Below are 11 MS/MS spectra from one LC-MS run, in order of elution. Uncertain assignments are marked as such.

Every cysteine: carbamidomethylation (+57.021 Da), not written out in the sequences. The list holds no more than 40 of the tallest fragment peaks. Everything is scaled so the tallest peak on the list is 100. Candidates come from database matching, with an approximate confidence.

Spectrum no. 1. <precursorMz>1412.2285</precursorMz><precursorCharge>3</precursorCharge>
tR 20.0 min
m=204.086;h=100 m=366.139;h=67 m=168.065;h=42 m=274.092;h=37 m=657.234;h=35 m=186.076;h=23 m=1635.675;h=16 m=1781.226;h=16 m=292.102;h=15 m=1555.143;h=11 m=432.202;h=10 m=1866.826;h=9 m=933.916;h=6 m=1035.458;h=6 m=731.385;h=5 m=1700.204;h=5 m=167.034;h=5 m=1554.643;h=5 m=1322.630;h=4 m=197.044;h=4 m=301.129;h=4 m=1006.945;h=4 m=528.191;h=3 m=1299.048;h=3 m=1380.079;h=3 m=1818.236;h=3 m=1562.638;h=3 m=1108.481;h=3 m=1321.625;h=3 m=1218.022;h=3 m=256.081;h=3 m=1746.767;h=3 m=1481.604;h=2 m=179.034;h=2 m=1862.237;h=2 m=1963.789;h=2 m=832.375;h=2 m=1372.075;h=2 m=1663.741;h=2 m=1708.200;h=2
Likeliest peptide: HYTNSSQDVTVPCR carrying about 2571 Da of N-glycan of unsettled composition
Chance of being right: 0.90
Peak identities:
- oxonium HexNAc, 204.09
- oxonium HexHexNAc, 366.14
- oxonium HexNAc-2H2O, 168.07
- oxonium NeuAc-H2O, 274.09
- oxonium HexHexNAcNeuAc, 657.23
- oxonium HexNAc-H2O, 186.08
- oxonium NeuAc, 292.10
- y3, 432.20
- Y1, 1866.83
- Y1 2+, 933.92
- Y2 2+, 1035.46
- y6, 731.39
- b2, 301.13
- Y1+Fuc 2+, 1006.95
- oxonium Hex2HexNAc, 528.19
- Y2+Fuc 2+, 1108.48
- Y0 2+, 832.38
- Y0, 1663.74

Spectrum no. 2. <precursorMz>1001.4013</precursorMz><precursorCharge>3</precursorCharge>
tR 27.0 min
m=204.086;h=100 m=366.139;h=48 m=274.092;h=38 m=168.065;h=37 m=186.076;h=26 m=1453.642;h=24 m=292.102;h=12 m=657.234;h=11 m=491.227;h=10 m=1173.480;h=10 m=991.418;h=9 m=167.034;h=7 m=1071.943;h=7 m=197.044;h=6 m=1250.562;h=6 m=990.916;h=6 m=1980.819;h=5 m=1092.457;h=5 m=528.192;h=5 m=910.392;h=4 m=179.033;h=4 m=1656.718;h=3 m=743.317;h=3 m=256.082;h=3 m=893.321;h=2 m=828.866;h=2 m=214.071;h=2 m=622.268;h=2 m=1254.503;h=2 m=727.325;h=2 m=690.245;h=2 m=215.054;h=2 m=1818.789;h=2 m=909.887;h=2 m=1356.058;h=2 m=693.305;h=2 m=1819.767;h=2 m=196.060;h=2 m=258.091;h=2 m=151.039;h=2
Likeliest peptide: LGN[Glycan:HexNAc4Hex4NeuAc1]WSAMPSCK
Chance of being right: 0.90
Monoisotopic mass: 3001.1826 Da
Error: -0.2 ppm
Bond coverage: 3 of 10
Peak identities:
- oxonium HexNAc, 204.09
- oxonium HexHexNAc, 366.14
- oxonium NeuAc-H2O, 274.09
- oxonium HexNAc-2H2O, 168.07
- oxonium HexNAc-H2O, 186.08
- Y1, 1453.64
- oxonium NeuAc, 292.10
- oxonium HexHexNAcNeuAc, 657.23
- y4, 491.23
- Y4 2+ isotope, 991.42
- Y5 2+, 1071.94
- Y0, 1250.56
- Y4 2+, 990.92
- Y4, 1980.82
- oxonium Hex2HexNAc, 528.19
- Y3 2+ isotope, 910.39
- Y2, 1656.72
- b7-NH3, 743.32
- Y2 2+, 828.87
- y5, 622.27
- Y1 2+, 727.33
- Y3, 1818.79
- Y3 2+, 909.89
- y6, 693.31

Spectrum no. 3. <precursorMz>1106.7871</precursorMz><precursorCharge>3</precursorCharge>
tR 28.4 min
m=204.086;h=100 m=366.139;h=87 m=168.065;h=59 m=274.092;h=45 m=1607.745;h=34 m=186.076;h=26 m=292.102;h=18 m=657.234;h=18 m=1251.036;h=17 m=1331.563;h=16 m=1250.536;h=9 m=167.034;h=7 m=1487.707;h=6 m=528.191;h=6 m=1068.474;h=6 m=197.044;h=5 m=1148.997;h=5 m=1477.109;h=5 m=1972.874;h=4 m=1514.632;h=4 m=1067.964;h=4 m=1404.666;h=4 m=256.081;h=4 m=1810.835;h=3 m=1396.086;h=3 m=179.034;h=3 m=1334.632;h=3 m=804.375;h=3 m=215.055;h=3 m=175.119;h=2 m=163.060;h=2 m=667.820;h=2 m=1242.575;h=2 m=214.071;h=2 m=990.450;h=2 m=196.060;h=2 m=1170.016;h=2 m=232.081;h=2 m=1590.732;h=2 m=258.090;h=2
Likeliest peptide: no peptide assigned

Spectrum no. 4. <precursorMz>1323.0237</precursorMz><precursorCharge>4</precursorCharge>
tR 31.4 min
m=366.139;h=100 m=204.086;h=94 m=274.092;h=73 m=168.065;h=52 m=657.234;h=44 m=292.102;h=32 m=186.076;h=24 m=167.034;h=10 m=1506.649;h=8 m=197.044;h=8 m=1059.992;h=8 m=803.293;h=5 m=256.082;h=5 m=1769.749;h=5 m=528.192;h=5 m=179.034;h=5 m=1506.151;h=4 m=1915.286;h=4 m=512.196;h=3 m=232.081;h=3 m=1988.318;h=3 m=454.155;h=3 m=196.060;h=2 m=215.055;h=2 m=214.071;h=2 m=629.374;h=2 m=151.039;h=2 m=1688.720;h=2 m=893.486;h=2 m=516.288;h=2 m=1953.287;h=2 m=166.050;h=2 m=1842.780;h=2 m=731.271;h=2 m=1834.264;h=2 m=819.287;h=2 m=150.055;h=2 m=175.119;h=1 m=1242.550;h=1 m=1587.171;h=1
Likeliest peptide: QDQCIYN[Glycan:HexNAc6Hex7Fuc1NeuAc3]TTYLNVQR as its M+1 isotope
Chance of being right: 0.90
Monoisotopic mass: 5287.0796 Da
Bond coverage: 4 of 14
Peak identities:
- oxonium HexHexNAc, 366.14
- oxonium HexNAc, 204.09
- oxonium NeuAc-H2O, 274.09
- oxonium HexNAc-2H2O, 168.07
- oxonium HexHexNAcNeuAc, 657.23
- oxonium NeuAc, 292.10
- oxonium HexNAc-H2O, 186.08
- Y1 2+, 1059.99
- oxonium Hex2HexNAc, 528.19
- oxonium HexHexNAcFuc, 512.20
- y5, 629.37
- y7, 893.49
- y4, 516.29
- y1, 175.12
- Y3 2+, 1242.55

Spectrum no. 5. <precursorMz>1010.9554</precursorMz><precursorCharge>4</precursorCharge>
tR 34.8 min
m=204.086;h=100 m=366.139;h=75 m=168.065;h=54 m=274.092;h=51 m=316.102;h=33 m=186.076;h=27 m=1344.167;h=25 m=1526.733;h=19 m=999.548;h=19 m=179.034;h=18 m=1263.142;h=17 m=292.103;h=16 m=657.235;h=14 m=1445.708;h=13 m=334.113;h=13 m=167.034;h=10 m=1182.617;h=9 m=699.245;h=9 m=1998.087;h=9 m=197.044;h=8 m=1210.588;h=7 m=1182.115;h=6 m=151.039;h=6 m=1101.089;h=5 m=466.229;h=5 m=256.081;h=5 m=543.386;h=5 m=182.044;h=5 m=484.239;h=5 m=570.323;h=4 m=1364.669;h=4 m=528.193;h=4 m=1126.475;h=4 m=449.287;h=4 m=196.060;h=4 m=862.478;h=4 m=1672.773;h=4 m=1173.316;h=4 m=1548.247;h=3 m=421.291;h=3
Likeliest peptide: none found

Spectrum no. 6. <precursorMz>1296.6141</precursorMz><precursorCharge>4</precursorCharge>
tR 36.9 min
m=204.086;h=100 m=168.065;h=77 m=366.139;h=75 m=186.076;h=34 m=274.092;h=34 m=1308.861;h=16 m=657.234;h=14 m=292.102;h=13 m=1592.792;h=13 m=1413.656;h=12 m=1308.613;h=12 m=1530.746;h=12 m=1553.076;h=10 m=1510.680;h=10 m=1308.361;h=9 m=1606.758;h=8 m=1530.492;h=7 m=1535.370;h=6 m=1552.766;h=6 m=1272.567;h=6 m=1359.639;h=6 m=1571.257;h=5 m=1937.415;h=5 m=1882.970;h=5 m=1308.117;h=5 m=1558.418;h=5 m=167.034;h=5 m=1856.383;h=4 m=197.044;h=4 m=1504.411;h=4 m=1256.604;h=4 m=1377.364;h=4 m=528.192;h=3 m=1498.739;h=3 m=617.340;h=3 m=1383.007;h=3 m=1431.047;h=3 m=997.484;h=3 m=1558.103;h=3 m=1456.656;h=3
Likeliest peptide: not identified

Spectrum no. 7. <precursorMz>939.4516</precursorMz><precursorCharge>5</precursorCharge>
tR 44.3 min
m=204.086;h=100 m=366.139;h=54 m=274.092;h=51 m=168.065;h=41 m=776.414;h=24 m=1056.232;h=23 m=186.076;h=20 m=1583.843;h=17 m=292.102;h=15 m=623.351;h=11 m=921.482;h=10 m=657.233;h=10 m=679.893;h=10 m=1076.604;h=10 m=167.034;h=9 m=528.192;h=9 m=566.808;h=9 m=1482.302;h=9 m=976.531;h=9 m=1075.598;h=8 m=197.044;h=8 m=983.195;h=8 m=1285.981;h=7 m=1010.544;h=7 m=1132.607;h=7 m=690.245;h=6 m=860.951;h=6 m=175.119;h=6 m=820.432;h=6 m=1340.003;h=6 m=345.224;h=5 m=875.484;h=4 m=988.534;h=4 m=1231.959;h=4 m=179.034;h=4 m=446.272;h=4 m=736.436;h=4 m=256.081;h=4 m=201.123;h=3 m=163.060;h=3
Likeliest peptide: LSLHRPALEDLLLGSEANLTCTLTGLR with an N-glycan of about 1728 Da, composition not settled, taking the precursor as the M+2 isotope peak
Chance of being right: 0.90
Peak identities:
- oxonium HexNAc, 204.09
- oxonium HexHexNAc, 366.14
- oxonium HexNAc-2H2O, 168.07
- Y1 3+, 1056.23
- oxonium HexNAc-H2O, 186.08
- Y1 2+, 1583.84
- b11 2+, 623.35
- y8, 921.48
- b12 2+, 679.89
- oxonium Hex2HexNAc, 528.19
- b10 2+, 566.81
- Y0 2+, 1482.30
- Y5 3+, 1285.98
- b10, 1132.61
- y1, 175.12
- y7, 820.43
- y3, 345.22
- Y0 3+, 988.53
- Y4 3+, 1231.96
- y4, 446.27
- b13 2+, 736.44
- b2, 201.12

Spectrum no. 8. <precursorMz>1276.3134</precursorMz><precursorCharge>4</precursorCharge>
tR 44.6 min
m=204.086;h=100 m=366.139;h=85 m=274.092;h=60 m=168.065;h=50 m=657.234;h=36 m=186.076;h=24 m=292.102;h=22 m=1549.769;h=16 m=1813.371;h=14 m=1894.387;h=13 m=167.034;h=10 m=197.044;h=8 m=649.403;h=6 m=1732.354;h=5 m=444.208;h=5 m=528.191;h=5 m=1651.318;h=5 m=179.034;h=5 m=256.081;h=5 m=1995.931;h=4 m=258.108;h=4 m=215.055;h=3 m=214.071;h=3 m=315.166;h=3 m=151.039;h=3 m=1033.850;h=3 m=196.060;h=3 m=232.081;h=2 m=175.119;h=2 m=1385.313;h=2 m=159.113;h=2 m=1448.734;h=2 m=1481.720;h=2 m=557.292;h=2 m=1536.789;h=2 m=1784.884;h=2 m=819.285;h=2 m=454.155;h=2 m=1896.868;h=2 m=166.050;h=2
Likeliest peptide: SVQEIQATFFYFTPN[Glycan:HexNAc4Hex5NeuAc2]KTEDTIFLR as its M+2 isotope
Chance of being right: 0.90
Monoisotopic mass: 5099.2215 Da
Bond coverage: 5 of 23
Peak identities:
- oxonium HexNAc, 204.09
- oxonium HexHexNAc, 366.14
- oxonium NeuAc-H2O, 274.09
- oxonium HexNAc-2H2O, 168.07
- oxonium HexHexNAcNeuAc, 657.23
- oxonium HexNAc-H2O, 186.08
- oxonium NeuAc, 292.10
- Y1 2+, 1549.77
- Y4 2+, 1813.37
- Y5 2+, 1894.39
- y5, 649.40
- b4, 444.21
- oxonium Hex2HexNAc, 528.19
- Y2 2+, 1651.32
- internal QE, 258.11
- b3, 315.17
- y1, 175.12
- a2, 159.11
- b5, 557.29

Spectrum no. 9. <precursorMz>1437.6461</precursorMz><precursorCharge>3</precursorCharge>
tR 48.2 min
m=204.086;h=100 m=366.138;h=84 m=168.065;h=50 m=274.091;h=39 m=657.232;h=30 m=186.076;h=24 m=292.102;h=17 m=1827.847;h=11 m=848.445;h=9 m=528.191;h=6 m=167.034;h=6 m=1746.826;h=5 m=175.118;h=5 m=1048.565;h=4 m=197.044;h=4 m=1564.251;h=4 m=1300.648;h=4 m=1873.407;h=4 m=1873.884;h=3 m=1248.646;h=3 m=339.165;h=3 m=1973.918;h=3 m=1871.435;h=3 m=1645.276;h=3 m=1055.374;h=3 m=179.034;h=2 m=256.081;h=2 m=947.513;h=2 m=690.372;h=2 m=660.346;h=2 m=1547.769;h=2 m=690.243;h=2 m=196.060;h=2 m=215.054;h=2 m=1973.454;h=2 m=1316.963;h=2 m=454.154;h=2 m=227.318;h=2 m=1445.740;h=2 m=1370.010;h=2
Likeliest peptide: GCVLLSYLN[Glycan:HexNAc4Hex5NeuAc1]ETVTVSASLESVR
Chance of being right: 0.90
Monoisotopic mass: 4309.9028 Da
Error: +3.2 ppm
Bond coverage: 5 of 21
Peak identities:
- oxonium HexNAc, 204.09
- oxonium HexHexNAc, 366.14
- oxonium HexNAc-2H2O, 168.07
- oxonium NeuAc-H2O, 274.09
- oxonium HexHexNAcNeuAc, 657.23
- oxonium HexNAc-H2O, 186.08
- oxonium NeuAc, 292.10
- y8, 848.45
- oxonium Hex2HexNAc, 528.19
- y1, 175.12
- y10, 1048.57
- Y4 2+, 1564.25
- Y1 2+, 1300.65
- Y5 2+, 1645.28
- y9, 947.51
- y6, 690.37

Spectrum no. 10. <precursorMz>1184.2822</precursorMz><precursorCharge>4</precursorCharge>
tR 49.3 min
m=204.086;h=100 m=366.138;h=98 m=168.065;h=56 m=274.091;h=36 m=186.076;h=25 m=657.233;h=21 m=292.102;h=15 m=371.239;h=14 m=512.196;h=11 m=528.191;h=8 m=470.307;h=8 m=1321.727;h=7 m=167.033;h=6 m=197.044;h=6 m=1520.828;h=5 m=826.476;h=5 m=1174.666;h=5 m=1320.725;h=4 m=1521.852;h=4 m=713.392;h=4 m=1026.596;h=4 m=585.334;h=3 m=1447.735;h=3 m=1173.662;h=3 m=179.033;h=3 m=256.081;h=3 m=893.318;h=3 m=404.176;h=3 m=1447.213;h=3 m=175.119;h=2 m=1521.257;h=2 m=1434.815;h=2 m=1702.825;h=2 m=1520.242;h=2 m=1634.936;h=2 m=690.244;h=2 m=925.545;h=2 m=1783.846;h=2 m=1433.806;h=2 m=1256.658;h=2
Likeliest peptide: VSNQTLSLFFTVLQDVPVR, glycosylated (about 2571 Da of glycan, composition uncertain)
Chance of being right: 0.90
Peak identities:
- oxonium HexNAc, 204.09
- oxonium HexHexNAc, 366.14
- oxonium HexNAc-2H2O, 168.07
- oxonium NeuAc-H2O, 274.09
- oxonium HexNAc-H2O, 186.08
- oxonium HexHexNAcNeuAc, 657.23
- oxonium NeuAc, 292.10
- y3, 371.24
- oxonium HexHexNAcFuc, 512.20
- oxonium Hex2HexNAc, 528.19
- y4, 470.31
- y11 isotope, 1321.73
- y7, 826.48
- y10 isotope, 1174.67
- y11, 1320.73
- y6, 713.39
- y9, 1026.60
- y5, 585.33
- y10, 1173.66
- Y4 2+, 1447.21
- y1, 175.12
- y12 isotope, 1434.82
- y8, 925.55
- y12, 1433.81
- Y1+Fuc 2+, 1256.66

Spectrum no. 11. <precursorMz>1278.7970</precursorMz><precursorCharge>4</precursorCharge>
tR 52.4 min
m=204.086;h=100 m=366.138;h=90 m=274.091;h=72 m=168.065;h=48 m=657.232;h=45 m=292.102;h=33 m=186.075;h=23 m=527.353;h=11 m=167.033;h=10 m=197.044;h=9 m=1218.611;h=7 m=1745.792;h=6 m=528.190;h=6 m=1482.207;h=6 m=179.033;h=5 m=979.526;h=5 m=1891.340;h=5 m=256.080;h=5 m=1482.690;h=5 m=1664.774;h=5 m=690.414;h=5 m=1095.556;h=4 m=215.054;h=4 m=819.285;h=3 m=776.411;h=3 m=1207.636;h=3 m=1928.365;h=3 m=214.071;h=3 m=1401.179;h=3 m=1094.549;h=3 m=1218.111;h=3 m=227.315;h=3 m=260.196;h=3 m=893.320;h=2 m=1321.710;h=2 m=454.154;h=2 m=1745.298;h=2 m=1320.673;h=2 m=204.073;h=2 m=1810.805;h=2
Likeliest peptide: no confident match

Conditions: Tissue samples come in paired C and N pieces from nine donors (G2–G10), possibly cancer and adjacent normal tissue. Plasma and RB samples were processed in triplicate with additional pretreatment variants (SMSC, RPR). Proteins digested either in solution (ISD) or by protein aggregation capture (PAC); optional plasma pretreatments coded SMSC and RPR; LC-MS/MS proteomics. The sample: material: plasma. Protein cleavage by trypsin. Precursor fragmentation: HCD.